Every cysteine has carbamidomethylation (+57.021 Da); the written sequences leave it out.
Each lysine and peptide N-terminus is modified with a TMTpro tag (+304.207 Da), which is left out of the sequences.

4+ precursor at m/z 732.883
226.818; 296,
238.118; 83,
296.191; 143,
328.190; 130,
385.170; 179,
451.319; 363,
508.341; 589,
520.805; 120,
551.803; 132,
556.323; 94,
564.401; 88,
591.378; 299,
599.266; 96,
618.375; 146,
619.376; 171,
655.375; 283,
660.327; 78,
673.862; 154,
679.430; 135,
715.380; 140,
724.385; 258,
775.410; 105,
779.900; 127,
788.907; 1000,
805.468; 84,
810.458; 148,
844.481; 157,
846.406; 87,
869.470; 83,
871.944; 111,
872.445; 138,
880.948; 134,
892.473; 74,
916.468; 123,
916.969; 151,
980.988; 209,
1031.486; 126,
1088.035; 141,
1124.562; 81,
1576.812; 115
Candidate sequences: {"FRPSYFPFTEPSAEVDVM[Oxidation]GK": 0.99}
PTMs: oxidation on M18; Molecular formula: C123[13C]14H204N26[15N]4O38S; Monoisotopic mass: 2927.5025 Da; Intensity explained: 72%; Cleavages seen: 12 of 19; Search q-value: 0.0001; Neutral mass: 2927.503 Da
Fragment annotation: y1 at 451.319, y2 at 508.341, y3 at 655.375, y3²⁺ at 328.190, y5 at 869.470, b6²⁺ at 551.803, b8²⁺ at 673.862, b9²⁺ at 724.385, b10 at 1576.812, b10²⁺ at 788.907, b12²⁺ at 880.948, b13²⁺ at 916.468, b14²⁺ at 980.988, b16²⁺ at 1088.035, y3-CH4SO at 591.378, y3-CH4SO²⁺ at 296.191, y5-CH4SO at 805.468, b9-H2O²⁺ at 715.380, b10-H2O²⁺ at 779.900, b12-H2O²⁺ at 871.944, int EPSA at 385.170, int PSAEVD at 599.266, b12-H2O²⁺ iso1 at 872.445, b13²⁺ iso1 at 916.969
Looks chimeric with: VDVISM[Oxidation]SLGGAWSTPAER (3+, m/z 732.71): b3 at 618.375, y6 at 660.327, y7 at 846.406, y10 at 1031.486

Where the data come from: The digestion used trypsin. The experiment used Orbitrap Fusion Lumos as its mass spectrometer.